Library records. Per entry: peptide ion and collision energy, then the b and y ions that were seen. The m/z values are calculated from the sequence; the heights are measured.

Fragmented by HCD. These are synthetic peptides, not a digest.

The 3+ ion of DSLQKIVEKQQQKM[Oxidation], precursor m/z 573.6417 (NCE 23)
```text
574.3106|1000 <y9++>
777.4359|40 <b13++>
166.0532|30 <y1+>
638.3581|20 <y10++>
702.3874|20 <y11++>
403.7131|10 <y6++>
758.9294|10 <y12++>
```

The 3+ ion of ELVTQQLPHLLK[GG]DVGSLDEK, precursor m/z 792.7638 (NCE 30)
```text
1018.0446|1000 <y17++>
782.9201|760 <y13++>
243.1339|680 <b2+>
1067.5787|440 <y18++>
839.4622|370 <y14++>
903.4915|330 <y15++>
648.3199|210 <y6+>
862.4153|210 <y8+>
967.5207|190 <y16++>
276.1554|170 <y2+>
747.3883|160 <y7+>
734.3937|150 <y12++>
342.2024|140 <b3+>
1104.5531|140 <y9+>
1564.8330|130 <y13+>
1217.6372|110 <y10+>
443.2500|90 <b4+>
391.1823|80 <y3+>
147.1128|70 <y1+>
591.2985|50 <y5+>
699.3672|50 <b6+>
1330.7213|50 <y11+>
504.2664|40 <y4+>
571.3086|30 <b5+>
552.7802|20 <y9++>
609.3223|20 <y10++>
665.8643|20 <y11++>
1467.7802|20 <y12+>
```

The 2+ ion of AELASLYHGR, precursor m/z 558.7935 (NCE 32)
```text
732.3787|1000 <y6+>
201.0870|970 <b2+>
803.4158|860 <y7+>
532.2626|550 <y4+>
314.1711|460 <b3+>
916.4999|430 <y8+>
645.3467|300 <y5+>
458.7536|270 <y8++>
369.1993|260 <y3+>
402.2116|210 <y7++>
366.6930|200 <y6++>
232.1404|160 <y2+>
175.1190|60 <y1+>
385.2082|60 <b4+>
523.2749|50 <y9++>
323.1770|40 <y5++>
472.2402|40 <b5+>
585.3243|10 <b6+>
1045.5425|10 <y9+>
```

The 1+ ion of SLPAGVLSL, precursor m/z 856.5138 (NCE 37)
```text
201.1234|1000 <b2+>
426.2347|561 <b5+>
525.3031|561 <b6+>
219.1339|537 <y2+>
298.1761|317 <b3+>
656.3978|268 <y7+>
332.2180|195 <y3+>
132.1019|98 <y1+>
638.3872|73 <b7+>
```